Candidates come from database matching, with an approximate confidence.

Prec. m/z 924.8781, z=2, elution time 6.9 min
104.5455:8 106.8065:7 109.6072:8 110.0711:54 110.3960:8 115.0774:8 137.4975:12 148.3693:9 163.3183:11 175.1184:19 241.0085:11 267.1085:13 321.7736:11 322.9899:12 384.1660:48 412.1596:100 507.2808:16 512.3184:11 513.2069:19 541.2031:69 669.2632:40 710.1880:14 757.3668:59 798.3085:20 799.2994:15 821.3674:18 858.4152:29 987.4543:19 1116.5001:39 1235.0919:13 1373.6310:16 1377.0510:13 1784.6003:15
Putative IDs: {"[Gln->pyro-Glu]-QYHEQEETPEMM[Oxidation]AAR": "45%", "[Gln->pyro-Glu]-QYHEQEETPEM[Oxidation]MAAR": "45%"}
Explained peaks under the best match: immonium H (110.0711) | y1 (175.1184) | int(HE) (267.1085) | a3 (384.1660) | b3 (412.1596) | a4 (513.2069) | b4 (541.2031) | b5 (669.2632) | y7-CH4SO (757.3668) | b6 (798.3085) | y7 (821.3674) | y8-CH4SO (858.4152) | y9-CH4SO (987.4543) | y10-CH4SO (1116.5001)

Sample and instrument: Protein cleavage by trypsin. The instrument was Orbitrap Fusion Lumos.